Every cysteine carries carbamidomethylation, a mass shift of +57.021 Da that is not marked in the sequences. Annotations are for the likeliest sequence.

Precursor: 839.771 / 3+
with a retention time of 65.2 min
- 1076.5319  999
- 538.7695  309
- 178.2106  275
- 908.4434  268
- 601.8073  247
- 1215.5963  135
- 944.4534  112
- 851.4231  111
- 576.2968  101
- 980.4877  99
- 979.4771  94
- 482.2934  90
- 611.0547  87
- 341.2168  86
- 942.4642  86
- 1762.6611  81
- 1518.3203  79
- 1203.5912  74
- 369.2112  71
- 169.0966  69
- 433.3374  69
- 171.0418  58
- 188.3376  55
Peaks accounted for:
y6	576.2968
y9 +GAF	851.4231
y10 +G	908.4434
y11 +A	979.4771
y12 +P	1076.5319
y12(2+)	538.7695
b12	1215.5963
b9-18	942.4642
PA internal	169.0966
LPTG internal	369.2112
PTGIL internal	482.2934
y11+i	980.4877
Suggested sequence: GLTQFDANLPTGILPAGGAFTEAGAK - tentative

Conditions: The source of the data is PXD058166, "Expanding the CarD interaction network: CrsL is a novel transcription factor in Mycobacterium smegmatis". The sample was sourced from Mycolicibacterium smegmatis. Digestion protease: trypsin. How were the spectra acquired? On Orbitrap Fusion Lumos, using HCD.